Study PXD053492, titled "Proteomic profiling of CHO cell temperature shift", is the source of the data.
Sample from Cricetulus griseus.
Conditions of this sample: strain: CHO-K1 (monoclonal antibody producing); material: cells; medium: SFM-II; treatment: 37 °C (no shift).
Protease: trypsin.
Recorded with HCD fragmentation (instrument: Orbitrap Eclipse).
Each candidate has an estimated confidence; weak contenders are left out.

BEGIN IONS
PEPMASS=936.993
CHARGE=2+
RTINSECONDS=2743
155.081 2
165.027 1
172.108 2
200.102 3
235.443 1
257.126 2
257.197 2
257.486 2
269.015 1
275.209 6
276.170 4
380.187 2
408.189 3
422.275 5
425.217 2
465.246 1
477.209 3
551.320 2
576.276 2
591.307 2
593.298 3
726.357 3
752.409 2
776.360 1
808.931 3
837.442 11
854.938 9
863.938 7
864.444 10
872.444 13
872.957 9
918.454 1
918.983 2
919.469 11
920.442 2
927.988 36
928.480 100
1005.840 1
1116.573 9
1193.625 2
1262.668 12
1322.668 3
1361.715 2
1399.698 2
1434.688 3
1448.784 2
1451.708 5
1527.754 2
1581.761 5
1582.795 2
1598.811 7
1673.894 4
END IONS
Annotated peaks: 275.209 (y_2), 422.275 (y_3), 551.320 (y_4), 1262.668 (y_10), 1361.715 (y_11), 1448.784 (y_12), 808.931 (y_14++), 1673.894 (y_15), 837.442 (y_15++), 872.957 (y_16++), 200.102 (b_2), 257.126 (b_3), 425.217 (b_5), 1193.625 (b_12), 1322.668 (b_13), 1451.708 (b_14), 726.357 (b_14++), 1598.811 (b_15), 863.938 (b_16++), 257.197 (y_2-H2O), 864.444 (y_16-NH3++), 408.189 (b_5-NH3), 593.298 (b_7-H2O), 1434.688 (b_14-NH3), 1581.761 (b_15-NH3), 854.938 (b_16-H2O++), 172.108 (a_2), 927.988 (p-H2O++), 928.480 (p-NH3++), 155.081 (internal GP), 276.170 (internal FK)
Putative IDs: {"QAGPASVPLRSEEEFKK": "99%"}
Molecular formula: C82H133N23O27
Calculated mass: 1871.9741 Da
Bonds covered: 11 of 16
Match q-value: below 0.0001